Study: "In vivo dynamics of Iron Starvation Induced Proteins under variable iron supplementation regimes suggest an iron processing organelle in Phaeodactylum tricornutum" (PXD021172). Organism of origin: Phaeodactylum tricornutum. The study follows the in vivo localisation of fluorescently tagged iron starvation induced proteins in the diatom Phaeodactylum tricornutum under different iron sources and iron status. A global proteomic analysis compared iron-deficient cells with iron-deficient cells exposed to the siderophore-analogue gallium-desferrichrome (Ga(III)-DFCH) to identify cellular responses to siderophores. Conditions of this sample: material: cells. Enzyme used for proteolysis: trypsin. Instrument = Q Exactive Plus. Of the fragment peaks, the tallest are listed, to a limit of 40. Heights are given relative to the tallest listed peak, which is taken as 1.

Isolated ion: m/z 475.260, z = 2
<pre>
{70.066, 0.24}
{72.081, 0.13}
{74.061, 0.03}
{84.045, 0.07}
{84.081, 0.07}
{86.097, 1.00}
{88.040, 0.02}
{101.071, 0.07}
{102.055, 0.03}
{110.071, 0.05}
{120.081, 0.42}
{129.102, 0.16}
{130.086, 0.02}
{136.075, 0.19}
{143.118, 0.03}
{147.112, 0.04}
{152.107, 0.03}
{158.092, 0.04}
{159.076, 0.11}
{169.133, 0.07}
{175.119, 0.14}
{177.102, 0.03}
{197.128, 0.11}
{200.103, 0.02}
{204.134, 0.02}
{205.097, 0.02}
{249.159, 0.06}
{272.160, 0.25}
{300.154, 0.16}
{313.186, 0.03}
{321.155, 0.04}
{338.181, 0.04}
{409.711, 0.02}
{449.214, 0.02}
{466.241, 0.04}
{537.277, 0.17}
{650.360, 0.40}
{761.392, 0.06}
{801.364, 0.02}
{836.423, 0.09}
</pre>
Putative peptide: LE(cam)LAQYR [about even, 45%]; alternatively (cam)-LELAQYR [about even, 40%]
These differ only in where the modification sits.
Precursor neutral mass: 948.505 Da
What each peak is (first sequence):
- 175.119: y1 +R
- 338.181: y2 +Y
- 466.241: y3 +Q
- 537.277: y4 +A
- 650.360: y5 +L
- 836.423: y6 +E(cam)
- 300.154: b2 +LE(cam)
- 158.092: y1-NH3
- 321.155: y2-NH3
- 449.214: y3-NH3
- 409.711: y6-H2O++
- 272.160: a2
- 200.103: internal AQ
- 313.186: internal LAQ
- 84.045: imm. Q-NH3
- 86.097: imm. L/I
- 101.071: imm. Q
- 136.075: imm. Y